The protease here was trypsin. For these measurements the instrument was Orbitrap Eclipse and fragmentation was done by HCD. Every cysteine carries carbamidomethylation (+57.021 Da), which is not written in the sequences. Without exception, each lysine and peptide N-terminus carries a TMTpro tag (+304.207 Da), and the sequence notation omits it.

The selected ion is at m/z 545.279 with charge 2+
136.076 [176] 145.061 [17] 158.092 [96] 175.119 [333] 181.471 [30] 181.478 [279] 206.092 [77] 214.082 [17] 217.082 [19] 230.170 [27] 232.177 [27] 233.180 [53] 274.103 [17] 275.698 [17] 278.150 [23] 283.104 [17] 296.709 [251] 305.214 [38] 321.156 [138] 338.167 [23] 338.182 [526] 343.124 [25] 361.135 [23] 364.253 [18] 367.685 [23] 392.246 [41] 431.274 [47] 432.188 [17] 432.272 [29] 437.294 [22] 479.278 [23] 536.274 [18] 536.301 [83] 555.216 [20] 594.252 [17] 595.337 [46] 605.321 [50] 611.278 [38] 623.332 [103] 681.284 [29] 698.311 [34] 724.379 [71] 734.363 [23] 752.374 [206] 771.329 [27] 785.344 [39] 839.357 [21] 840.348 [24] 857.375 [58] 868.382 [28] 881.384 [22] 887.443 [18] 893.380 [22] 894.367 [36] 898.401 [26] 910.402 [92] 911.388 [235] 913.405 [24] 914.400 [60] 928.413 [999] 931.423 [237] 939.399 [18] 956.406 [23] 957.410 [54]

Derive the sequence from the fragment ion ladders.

In neutral form, the 2+ precursor at m/z 545.279 has a mass of 1088.543 Da.

Here is the y series, read from the C-terminus and starting from water plus a proton (19.018):
y1 175.119: +156.101 = R
y2 338.182: +163.063 = Y
y ion 611.278: +273.096 = maybe C(+57.02) + L/I, or S + W; order not shown
y ion 698.311: +87.033 = S
Intact peptide (MH+) less the final y ion: 391.24 = S with the terminal +304.21

b series, read from the N-terminus, beginning at a proton (1.007):
b1 392.246: +391.239 = S with the terminal +304.21
b2 479.278: +87.032 = S
b3 536.301: +57.023 = G
b4 623.332: +87.031 = S
b5 752.374: +129.042 = E
Step from the last b ion to MH+ less water: 319.17 = maybe R + Y; order not shown

The spectrum matches SSGSEYR, whose calculated mass is 1088.542 Da.

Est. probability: 99%
Fragment annotation: 136.076 [Y immonium], 158.092 [y1-NH3], 175.119 [y1], 274.103 [internal GSE], 305.214 [cleaved tag], 321.156 [y2-NH3], 338.182 [y2], 361.135 [internal SGSE], 364.253 [a1], 392.246 [b1], 479.278 [b2], 536.274 [prec-H2O++], 536.301 [b3], 594.252 [y5-NH3], 595.337 [a4], 605.321 [b4-H2O], 611.278 [y5], 623.332 [b4], 681.284 [y6-NH3], 698.311 [y6], 724.379 [a5], 734.363 [b5-H2O], 752.374 [b5]